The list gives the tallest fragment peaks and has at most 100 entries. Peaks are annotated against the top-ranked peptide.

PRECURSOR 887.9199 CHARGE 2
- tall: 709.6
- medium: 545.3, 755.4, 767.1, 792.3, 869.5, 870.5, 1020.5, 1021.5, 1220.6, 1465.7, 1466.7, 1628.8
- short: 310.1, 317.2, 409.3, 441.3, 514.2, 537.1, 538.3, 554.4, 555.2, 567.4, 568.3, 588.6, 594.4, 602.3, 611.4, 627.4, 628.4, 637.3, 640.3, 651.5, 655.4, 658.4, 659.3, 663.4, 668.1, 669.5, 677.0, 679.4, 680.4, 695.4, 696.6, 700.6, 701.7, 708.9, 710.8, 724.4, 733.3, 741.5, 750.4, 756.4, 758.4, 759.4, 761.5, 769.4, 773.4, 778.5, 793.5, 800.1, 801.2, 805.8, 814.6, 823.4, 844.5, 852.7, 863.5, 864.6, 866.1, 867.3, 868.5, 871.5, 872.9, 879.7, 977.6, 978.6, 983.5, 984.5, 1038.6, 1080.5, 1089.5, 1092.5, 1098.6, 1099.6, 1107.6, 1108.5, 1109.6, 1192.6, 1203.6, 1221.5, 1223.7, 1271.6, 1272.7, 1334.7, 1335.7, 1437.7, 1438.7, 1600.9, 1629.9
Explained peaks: 441.3 -> y_3 +MYK | 555.2 -> y_4 +N | 755.4 -> y_6 +SL | 983.5 -> y_8 +VE | 1098.6 -> y_9 +D | 709.6 -> y_11^2+ +YR | 767.1 -> y_12^2+ +D | 792.3 -> b_6 | 1020.5 -> b_8 +VE | 1107.6 -> b_9 +S | 1220.6 -> b_10 +L | 1334.7 -> b_11 +N | 668.1 -> b_11^2+ | 1465.7 -> b_12 +M | 1628.8 -> b_13 +Y | 538.3 -> y_4-NH3 | 1080.5 -> y_9-H2O | 659.3 -> b_5-H2O | 1089.5 -> b_9-H2O | 545.3 -> b_9-H2O^2+ | 1203.6 -> b_10-NH3 | 863.5 -> a_7 | 1192.6 -> a_10 | 1437.7 -> a_12 | 756.4 -> y_6 13C | 793.5 -> b_6 13C | 984.5 -> y_8 13C | 1021.5 -> b_8 13C | 1099.6 -> y_9 13C | 1221.5 -> b_10 13C | 1335.7 -> b_11 13C | 1466.7 -> b_12 13C | 1629.9 -> b_13 13C
Sequences that fit:
- IEDYRDVESLNMYK: high
Chemical formula: C77H119N19O27S; Mass error: +0.5 ppm; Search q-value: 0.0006; Protein match: Alpha,alpha-phosphotrehalase (HNR31_002610, A0A7W0C0L9); Location: 382-395; Residues whose order the peaks leave open: I1-E2, Y4-R5, V7-E8

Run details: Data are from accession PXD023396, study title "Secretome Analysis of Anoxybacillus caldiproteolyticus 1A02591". Origin (species): Thermaerobacillus caldiproteolyticus. Sample conditions: strain: 1A02591; material: culture supernatant (secretome); medium: casein medium (0.3% casein, 0.2% yeast extract, artificial seawater, pH 7.5); time: 12 h growth at 55°C; extract: TCA/acetone precipitated proteins, trypsin digest; genome: JAEILW000000000. Enzyme used for proteolysis: trypsin. The spectra come from LTQ Orbitrap Elite, and fragmentation was by CID. Expect fragment mass errors of up to 0.5 m/z.